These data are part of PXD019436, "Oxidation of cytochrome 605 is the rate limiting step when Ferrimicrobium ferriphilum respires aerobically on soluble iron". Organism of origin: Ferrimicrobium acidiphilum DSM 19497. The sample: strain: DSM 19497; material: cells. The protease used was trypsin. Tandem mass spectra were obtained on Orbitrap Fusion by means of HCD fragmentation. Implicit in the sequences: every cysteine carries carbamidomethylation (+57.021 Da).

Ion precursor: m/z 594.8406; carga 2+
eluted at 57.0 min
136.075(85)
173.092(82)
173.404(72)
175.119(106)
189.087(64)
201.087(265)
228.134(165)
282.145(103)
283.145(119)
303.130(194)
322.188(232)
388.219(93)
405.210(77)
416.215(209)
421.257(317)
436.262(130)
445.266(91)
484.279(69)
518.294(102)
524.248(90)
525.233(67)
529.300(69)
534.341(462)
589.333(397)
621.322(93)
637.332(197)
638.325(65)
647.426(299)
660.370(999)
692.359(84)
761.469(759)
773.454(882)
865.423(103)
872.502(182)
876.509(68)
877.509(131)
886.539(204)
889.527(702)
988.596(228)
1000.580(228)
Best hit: EAVQNLLVFR, 99%
Modifications: none | Chemical formula: C54H89N15O15 | Intensity explained: 49% | Backbone bonds with an ion: 8 of 9 | Protein match: Glucose-6-phosphate 1-dehydrogenase (zwf1, A0A0D8FXE6) | Location: 171-180 | Organism: Ferrimicrobium acidiphilum | Observed mass: 1187.667 Da | Order not fixed by the main ion series: E1-A2
Fragment ions: 173.092 is a2, 175.119 is y1, 201.087 is b2, 228.134 is int VQ, 282.145 is b3-18, 322.188 is y2, 421.257 is y3, 445.266 is y7^2+, 524.248 is b5-18, 525.233 is b5-17, 534.341 is y4, 637.332 is b6-18, 647.426 is y5, 761.469 is y6, 872.502 is y7-17, 889.527 is y7, 988.596 is y8
Another precursor seems to contribute: TSNLLAALTER (2+), giving 189.087 is b2, 303.130 is b3, 405.210 is y3, 416.215 is b4, 518.294 is y4, 529.300 is b5, 589.333 is y5, 660.370 is y6, 773.454 is y7, 886.539 is y8, 1000.580 is y9